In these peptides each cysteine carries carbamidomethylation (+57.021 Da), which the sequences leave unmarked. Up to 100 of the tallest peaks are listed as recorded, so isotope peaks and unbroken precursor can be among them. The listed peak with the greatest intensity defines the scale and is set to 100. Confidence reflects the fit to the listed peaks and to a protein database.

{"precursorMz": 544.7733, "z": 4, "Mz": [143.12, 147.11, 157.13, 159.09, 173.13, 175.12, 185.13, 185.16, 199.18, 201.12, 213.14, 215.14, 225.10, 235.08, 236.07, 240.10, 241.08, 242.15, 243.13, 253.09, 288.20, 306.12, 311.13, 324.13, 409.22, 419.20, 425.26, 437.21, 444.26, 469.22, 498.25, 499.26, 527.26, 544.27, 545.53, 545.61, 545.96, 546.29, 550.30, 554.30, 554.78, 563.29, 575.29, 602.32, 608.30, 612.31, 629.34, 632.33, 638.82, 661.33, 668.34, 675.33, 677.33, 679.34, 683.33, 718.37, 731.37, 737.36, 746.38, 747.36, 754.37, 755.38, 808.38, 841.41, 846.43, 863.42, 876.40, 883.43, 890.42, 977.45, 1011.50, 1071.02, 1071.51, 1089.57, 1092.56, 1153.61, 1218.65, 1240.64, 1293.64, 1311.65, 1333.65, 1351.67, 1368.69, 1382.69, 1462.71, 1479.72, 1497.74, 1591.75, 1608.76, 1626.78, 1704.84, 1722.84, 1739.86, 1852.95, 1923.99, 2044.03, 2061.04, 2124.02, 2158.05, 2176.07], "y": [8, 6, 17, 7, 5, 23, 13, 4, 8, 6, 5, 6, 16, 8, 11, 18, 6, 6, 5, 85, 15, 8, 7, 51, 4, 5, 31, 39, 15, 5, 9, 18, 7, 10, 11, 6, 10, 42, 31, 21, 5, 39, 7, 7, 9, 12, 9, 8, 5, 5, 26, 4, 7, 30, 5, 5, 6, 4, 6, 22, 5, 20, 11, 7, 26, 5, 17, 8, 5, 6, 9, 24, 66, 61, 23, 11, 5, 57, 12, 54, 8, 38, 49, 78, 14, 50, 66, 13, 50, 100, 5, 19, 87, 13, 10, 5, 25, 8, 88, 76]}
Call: DHALLEEQSK[Methyl]QQSNEHLR (prob. 90%)
Modified residues: methylation on K10; Formula: C90H146N30O33; Calculated mass: 2175.0669 Da; Precursor mass error: -1.3 ppm; Explained intensity: 57%; Cleavages seen: 17 of 17; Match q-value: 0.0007; Protein's organism: Homo sapiens; Measured neutral mass: 2175.064 Da; Residues the ladder does not order: none
Peak annotations:
ion	m/z
internal AL-CO	157.13
y1+	175.12
internal AL	185.13
y3++	213.14
internal LE-CO	215.14
a2+	225.10
b2-H2O+	235.08
internal LE	243.13
b2+	253.09
y2+	288.20
b3-H2O+	306.12
b3+	324.13
a4+	409.22
b4-H2O+	419.20
y3+	425.26
b4+	437.21
b5+	550.30
y4+	554.30
y10-NH3++	612.31
b11-NH3++	638.82
b6-H2O+	661.33
y5+	668.34
b6+	679.34
y6-H2O+	737.36
y6+	755.38
b7+	808.38
y7+	883.43
y8+	1011.50
y9+	1153.61
y10+	1240.64
b11+	1293.64
y11-NH3+	1351.67
y11+	1368.69
y12-H2O+	1479.72
y12+	1497.74
y13-H2O+	1608.76
y13+	1626.78
y14-NH3+	1722.84
y14+	1739.86
y15+	1852.95
y16+	1923.99
y17-NH3+	2044.03
y17+	2061.04
precursor+	2176.07

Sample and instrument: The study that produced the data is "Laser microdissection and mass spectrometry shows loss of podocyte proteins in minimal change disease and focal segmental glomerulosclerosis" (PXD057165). Sample organism: Homo sapiens. Experimental condition: material: kidney glomeruli (laser-microdissected, FFPE biopsy); clinical group: membranous nephropathy. Enzyme used for proteolysis: trypsin. MS instrument: Q Exactive.